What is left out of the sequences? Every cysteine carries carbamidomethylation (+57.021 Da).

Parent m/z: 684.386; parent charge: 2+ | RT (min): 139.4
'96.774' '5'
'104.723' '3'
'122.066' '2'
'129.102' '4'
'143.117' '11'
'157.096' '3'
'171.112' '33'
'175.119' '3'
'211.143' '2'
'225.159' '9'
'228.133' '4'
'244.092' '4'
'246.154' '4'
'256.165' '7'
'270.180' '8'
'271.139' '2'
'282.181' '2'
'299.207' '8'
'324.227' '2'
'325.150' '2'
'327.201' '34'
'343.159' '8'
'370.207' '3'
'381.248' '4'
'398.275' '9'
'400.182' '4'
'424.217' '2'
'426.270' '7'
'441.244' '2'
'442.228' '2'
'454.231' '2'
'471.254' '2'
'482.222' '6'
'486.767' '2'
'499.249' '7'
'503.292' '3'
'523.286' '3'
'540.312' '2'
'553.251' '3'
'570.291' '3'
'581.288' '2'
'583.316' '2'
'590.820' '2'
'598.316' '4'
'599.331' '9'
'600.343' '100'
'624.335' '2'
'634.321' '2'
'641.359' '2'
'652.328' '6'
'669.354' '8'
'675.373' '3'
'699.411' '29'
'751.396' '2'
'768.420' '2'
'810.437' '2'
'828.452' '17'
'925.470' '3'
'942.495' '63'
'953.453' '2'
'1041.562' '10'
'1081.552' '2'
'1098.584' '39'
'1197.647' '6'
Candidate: VAVGVNEVPSGLAR (0.99)
Molecular formula: C59H102N18O19
Explained intensity: 87%
Cleavages seen: 10 of 13
Explained peaks:
m/z 600.343: y6
m/z 942.495: y9
m/z 1098.584: y11
m/z 327.201: b4
m/z 171.112: b2
m/z 699.411: y7
m/z 828.452: y8
m/z 143.117: a2
m/z 1041.562: y10
m/z 398.275: a5
m/z 599.331: y12(2+)
m/z 299.207: a4
m/z 669.354: b7
m/z 270.180: b3
m/z 343.159: internal VNE
m/z 426.270: b5
m/z 256.165: internal VGV
m/z 1197.647: y12
m/z 652.328: b7-NH3
m/z 400.182: internal GVNE
m/z 246.154: y2
m/z 244.092: internal NE
m/z 228.133: internal AVG
m/z 129.102: internal VG-CO
m/z 175.119: y1
m/z 523.286: b6-NH3
m/z 370.207: internal VGVN
m/z 503.292: y5
m/z 675.373: precursor-H2O(2+)
m/z 157.096: internal VG
m/z 925.470: y9-NH3
m/z 271.139: internal GVN
m/z 590.820: y12-NH3(2+)
m/z 583.316: y6-NH3
m/z 1081.552: y11-NH3
m/z 768.420: b8
m/z 540.312: b6
m/z 810.437: y8-H2O
m/z 442.228: internal VNEV
m/z 325.150: internal VNE-H2O
m/z 641.359: a7
m/z 751.396: b8-NH3

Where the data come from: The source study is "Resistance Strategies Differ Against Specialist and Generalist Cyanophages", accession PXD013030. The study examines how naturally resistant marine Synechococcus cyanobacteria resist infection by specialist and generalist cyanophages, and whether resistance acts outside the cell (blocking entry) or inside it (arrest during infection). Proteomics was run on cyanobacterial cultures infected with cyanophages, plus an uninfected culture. Recorded for this sample: organism: Synechococcus; treatment: cyanophage infection. Digestion protease: trypsin. MS instrument: Q Exactive | fragmentation: HCD.